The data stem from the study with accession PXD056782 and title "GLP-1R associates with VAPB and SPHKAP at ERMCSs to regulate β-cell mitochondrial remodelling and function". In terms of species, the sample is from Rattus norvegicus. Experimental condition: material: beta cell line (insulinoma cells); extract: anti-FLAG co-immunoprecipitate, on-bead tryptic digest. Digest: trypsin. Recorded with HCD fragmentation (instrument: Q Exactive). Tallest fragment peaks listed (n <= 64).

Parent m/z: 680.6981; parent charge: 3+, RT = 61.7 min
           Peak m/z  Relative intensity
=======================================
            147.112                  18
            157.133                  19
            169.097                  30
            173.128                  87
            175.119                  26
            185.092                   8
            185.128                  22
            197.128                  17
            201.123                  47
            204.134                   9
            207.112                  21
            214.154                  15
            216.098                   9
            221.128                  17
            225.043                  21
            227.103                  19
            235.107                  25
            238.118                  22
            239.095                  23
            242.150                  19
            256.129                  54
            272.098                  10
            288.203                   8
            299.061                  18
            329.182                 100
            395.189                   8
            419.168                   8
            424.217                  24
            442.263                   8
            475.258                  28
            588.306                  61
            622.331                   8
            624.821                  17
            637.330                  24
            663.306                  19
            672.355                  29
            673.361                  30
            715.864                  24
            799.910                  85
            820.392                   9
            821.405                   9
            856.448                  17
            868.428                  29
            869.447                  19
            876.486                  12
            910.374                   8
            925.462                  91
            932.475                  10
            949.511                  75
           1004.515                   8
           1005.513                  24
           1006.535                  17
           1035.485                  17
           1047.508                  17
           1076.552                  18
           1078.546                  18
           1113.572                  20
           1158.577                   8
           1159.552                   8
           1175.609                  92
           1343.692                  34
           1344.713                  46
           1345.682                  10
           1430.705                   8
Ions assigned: 147.11 y1; 949.51 y8; 475.26 y8(2+); 1078.55 y9; 1175.61 y10; 588.31 y10(2+); 1343.69 y12; 672.36 y12(2+); 1430.71 y13; 715.86 y13(2+); 799.91 y15(2+); 856.45 y16(2+); 201.12 b2; 329.18 b3; 442.26 b4; 932.48 y8-NH3; 1158.58 y10-NH3; 173.13 a2; 169.10 int. PA; 185.09 int. SP; 214.15 int. LQ-CO; 227.10 int. PE; 238.12 int. PAS-H2O; 242.15 int. LQ; 256.13 int. PAS; 395.19 int. PAPE; 424.22 int. PASPA
Leading candidate: SLQLPASPAPEPSTRPTYK
Probability: 0.99
Formula: C91H146N24O29
Precursor mass error: +1.8 ppm
Share of listed intensity explained: 57%
From protein: Pleckstrin homology domain containing A6 (Plekha6, A0A8I6AI30)
Residues: 965-983
Taxon: Rattus norvegicus
Measured neutral mass: 2039.072 Da
Order taken from the database: S1-L2, P5-A6, P8-A9, P12-Y18